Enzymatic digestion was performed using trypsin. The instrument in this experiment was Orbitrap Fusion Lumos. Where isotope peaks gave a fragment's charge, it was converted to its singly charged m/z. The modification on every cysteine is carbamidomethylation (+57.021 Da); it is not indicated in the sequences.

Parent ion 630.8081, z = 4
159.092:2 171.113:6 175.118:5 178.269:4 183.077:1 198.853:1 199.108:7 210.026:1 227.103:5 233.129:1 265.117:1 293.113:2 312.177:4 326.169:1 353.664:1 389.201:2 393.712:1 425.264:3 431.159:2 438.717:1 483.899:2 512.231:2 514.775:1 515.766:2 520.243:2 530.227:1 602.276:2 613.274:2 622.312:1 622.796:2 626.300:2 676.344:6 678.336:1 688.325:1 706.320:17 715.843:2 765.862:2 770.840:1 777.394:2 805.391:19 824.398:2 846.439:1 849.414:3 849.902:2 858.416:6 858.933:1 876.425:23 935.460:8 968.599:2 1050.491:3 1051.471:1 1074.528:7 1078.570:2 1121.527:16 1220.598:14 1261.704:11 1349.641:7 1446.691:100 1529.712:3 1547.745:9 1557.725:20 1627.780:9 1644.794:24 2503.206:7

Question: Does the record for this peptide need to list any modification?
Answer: No, there is none to report.

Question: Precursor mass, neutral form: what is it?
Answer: 2519.203 Da, i.e. (m/z − 1.00728) × 4.

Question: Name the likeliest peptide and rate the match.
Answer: KFDEWVAPTPEVADMQNHLHR [0.99]

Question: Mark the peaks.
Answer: 1446.691 = y12 | 1644.794 = y14 | 876.425 = b7 | 805.391 = b6 | 706.320 = b5 | 1121.527 = y9 | 1220.598 = y10 | 1627.780 = y14-NH3 | 1547.745 = y13 | 935.460 = y7 | 1349.641 = y11 | 1074.528 = b9 | 199.108 = int PT | 171.113 = int VA | 858.416 = y15++ | 175.118 = y1 | 227.103 = int PE | 312.177 = y2 | 849.414 = y15-H2O++ | 1050.491 = y8 | 425.264 = y3 | 520.243 = b4 | 626.300 = precursor-H2O++++ | 431.159 = int DEW | 777.394 = a6 | 849.902 = b15-H2O++ | 159.092 = imm(W) | 765.862 = y13-NH3++ | 326.169 = int PEV | 530.227 = int DEWV | 353.664 = b5++ | 438.717 = b7++

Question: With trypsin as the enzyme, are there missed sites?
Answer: Yes, 1; the enzyme did not cut after K1.

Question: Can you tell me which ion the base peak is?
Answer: The ion y12 gives the peak at m/z 1446.691; it corresponds to the last 12 residues (PEVADMQNHLHR), charge 1+.

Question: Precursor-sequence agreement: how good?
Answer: Calculated m/z 630.8077 implies an error of +0.7 ppm.